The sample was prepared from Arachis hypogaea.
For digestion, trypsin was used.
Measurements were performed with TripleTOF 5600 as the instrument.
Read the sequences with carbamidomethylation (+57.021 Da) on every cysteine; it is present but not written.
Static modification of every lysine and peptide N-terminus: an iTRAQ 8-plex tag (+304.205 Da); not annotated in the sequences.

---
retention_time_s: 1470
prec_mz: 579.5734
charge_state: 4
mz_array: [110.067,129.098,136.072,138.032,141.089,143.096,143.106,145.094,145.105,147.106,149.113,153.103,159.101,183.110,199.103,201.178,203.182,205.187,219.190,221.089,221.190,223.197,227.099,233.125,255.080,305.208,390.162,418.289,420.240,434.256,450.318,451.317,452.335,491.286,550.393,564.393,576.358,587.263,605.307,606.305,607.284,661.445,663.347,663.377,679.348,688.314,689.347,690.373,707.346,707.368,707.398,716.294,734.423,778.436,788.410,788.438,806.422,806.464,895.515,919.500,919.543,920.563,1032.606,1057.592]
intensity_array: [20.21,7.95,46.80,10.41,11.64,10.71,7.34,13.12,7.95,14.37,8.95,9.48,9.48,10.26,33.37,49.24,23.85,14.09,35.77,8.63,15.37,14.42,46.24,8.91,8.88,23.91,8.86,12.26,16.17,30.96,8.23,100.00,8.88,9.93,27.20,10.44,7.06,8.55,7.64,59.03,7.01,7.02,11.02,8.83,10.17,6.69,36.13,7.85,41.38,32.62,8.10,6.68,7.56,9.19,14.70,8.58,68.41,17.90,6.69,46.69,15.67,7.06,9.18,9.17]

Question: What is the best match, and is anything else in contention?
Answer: EGDTVLLPEYGGTEVK [99%]

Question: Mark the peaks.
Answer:
y1: 451.32
y2: 550.39
y7: 1057.59
b1: 434.26
b2: 491.29
b3: 606.31
b4: 707.35
b5: 806.42
b6: 919.50
b7: 1032.61
y10-NH3 2+: 690.37
b4-H2O: 689.35
b5-H2O: 788.41

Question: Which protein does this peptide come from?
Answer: Protein groES (Ahy_A02g007804, A0A445EDG5), residues 62 to 77.